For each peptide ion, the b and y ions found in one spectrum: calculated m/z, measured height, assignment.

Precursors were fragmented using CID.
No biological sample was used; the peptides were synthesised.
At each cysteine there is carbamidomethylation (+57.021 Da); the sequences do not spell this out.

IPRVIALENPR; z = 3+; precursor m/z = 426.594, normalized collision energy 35
136.59 : 0.1 <y2(2+)>
175.12 : 2.2 <y1>
193.61 : 1.0 <y3(2+)>
211.14 : 0.7 <b2>
233.66 : 0.6 <b4(2+)>
258.13 : 4.0 <y4(2+)>
272.17 : 27.9 <y2>
290.20 : 9.7 <b5(2+)>
314.67 : 36.5 <y5(2+)>
325.72 : 29.2 <b6(2+)>
350.19 : 15.6 <y6(2+)>
382.26 : 26.9 <b7(2+)>
386.21 : 61.9 <y3>
406.73 : 1.6 <y7(2+)>
446.78 : 19.7 <b8(2+)>
466.31 : 9.3 <b4>
503.81 : 9.4 <b9(2+)>
515.26 : 94.3 <y4>
534.32 : 6.7 <y9(2+)>
552.33 : 0.5 <b10(2+)>
579.40 : 19.5 <b5>
582.85 : 100.0 <y10(2+)>
628.34 : 31.1 <y5>
650.43 : 71.8 <b6>
699.38 : 17.2 <y6>
763.52 : 9.5 <b7>
892.56 : 1.5 <b8>
911.53 : 0.1 <y8>
1006.60 : 0.2 <b9>

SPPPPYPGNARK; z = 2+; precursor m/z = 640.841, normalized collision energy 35
185.09 : 0.5 <b2>
282.14 : 1.9 <b3>
303.21 : 0.1 <y2>
321.69 : 0.5 <y6(2+)>
374.25 : 0.2 <y3>
379.20 : 0.4 <b4>
403.22 : 0.1 <y7(2+)>
451.75 : 4.5 <y8(2+)>
476.25 : 0.4 <b5>
488.29 : 0.2 <y4>
500.27 : 10.7 <y9(2+)>
545.32 : 0.3 <y5>
548.80 : 100.0 <y10(2+)>
567.79 : 1.2 <b11(2+)>
597.32 : 7.3 <y11(2+)>
642.37 : 0.1 <y6>
736.37 : 0.1 <b7>
793.39 : 0.1 <b8>
805.43 : 0.5 <y7>
902.48 : 5.4 <y8>
907.43 : 0.2 <b9>
978.47 : 0.1 <b10>
999.54 : 10.5 <y9>
1096.59 : 13.5 <y10>
1134.57 : 0.2 <b11>
1193.64 : 0.1 <y11>

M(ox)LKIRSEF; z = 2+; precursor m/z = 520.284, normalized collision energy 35
166.09 : 5.0 <y1>
261.13 : 20.9 <b2>
295.13 : 0.4 <y2>
326.18 : 3.0 <y5(2+)>
329.71 : 3.4 <b5(2+)>
373.22 : 6.8 <b6(2+)>
382.16 : 4.2 <y3>
389.22 : 6.9 <b3>
390.22 : 39.7 <y6(2+)>
437.74 : 89.5 <b7(2+)>
446.77 : 81.6 <y7(2+)>
502.31 : 22.6 <b4>
538.26 : 41.8 <y4>
651.35 : 100.0 <y5>
658.41 : 6.3 <b5>
745.44 : 3.0 <b6>
779.44 : 77.1 <y6>
874.48 : 5.3 <b7>
892.53 : 5.3 <y7>

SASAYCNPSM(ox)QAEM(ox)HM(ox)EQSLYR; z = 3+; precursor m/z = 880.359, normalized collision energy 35
246.11 : 0.2 <b3>
317.15 : 1.3 <b4>
338.18 : 1.5 <y2>
398.20 : 0.1 <y6(2+)>
451.27 : 0.9 <y3>
480.21 : 3.8 <b5>
538.30 : 2.3 <y4>
540.25 : 1.7 <y8(2+)>
613.77 : 3.2 <y9(2+)>
640.24 : 3.2 <b6>
666.36 : 2.0 <y5>
678.29 : 4.6 <y10(2+)>
713.81 : 5.4 <y11(2+)>
754.28 : 6.5 <b7>
777.84 : 6.9 <y12(2+)>
795.40 : 3.9 <y6>
849.32 : 5.6 <b15(2+)>
851.34 : 9.0 <b8>
851.36 : 9.0 <y13(2+)>
894.87 : 3.5 <y14(2+)>
922.84 : 0.5 <b16(2+)>
938.37 : 1.1 <b9>
942.43 : 1.6 <y7>
943.40 : 77.2 <y15(2+)>
987.36 : 1.8 <b17(2+)>
1000.42 : 66.5 <y16(2+)>
1079.49 : 0.4 <y8>
1080.43 : 100.0 <y17(2+)>
1085.40 : 1.6 <b10>
1094.91 : 0.7 <b19(2+)>
1161.97 : 61.2 <y18(2+)>
1197.48 : 14.7 <y19(2+)>
1213.46 : 0.7 <b11>
1226.53 : 1.1 <y9>
1284.50 : 0.7 <b12>
1355.57 : 0.2 <y10>
1413.54 : 0.8 <b13>
1426.61 : 0.1 <y11>
1554.67 : 0.2 <y12>
1560.58 : 0.2 <b14>
1844.67 : 0.1 <b16>